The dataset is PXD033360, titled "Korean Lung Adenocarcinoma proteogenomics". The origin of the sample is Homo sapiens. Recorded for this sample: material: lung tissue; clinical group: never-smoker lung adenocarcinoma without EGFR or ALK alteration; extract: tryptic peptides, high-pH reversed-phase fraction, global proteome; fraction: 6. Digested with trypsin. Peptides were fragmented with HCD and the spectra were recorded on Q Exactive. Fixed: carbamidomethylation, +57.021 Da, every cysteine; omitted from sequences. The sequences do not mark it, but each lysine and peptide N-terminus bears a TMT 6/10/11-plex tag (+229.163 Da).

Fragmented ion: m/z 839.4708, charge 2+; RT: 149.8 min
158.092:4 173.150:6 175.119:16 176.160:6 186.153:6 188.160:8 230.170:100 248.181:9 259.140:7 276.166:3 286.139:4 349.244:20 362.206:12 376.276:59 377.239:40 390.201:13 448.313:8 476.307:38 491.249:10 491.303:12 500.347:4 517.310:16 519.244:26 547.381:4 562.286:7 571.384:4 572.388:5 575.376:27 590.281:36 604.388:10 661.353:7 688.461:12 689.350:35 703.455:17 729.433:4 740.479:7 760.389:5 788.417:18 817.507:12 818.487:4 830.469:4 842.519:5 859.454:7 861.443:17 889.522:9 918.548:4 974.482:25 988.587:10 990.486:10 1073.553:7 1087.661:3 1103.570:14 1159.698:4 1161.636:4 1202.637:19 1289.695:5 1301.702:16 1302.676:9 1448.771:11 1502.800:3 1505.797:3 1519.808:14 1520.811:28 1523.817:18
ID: FVVLETGGEAGITR (high)
Mods: only the fixed ones; Formula: C72[13C]4H125N18[15N]O23; Intensity explained: 45%; Bond coverage: 10 of 13; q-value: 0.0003; Organism: Homo sapiens; Observed mass: 1676.927 Da; Stretches of unproven order: G7-E9, A10-G11
Annotation:
mz,ion
158.09,y1-NH3
175.12,y1
230.17,intact tag
259.14,y2-NH3
276.17,y2
349.24,a1
377.24,b1
448.31,a2
476.31,b2
517.31,y5
547.38,a3
575.38,b3
688.46,b4
760.39,y8
817.51,b5
830.47,prec-H2O²⁺
861.44,y9
918.55,b6
990.49,y10
1103.57,y11
1161.64,b9
1202.64,y12
1289.70,b11
1301.70,y13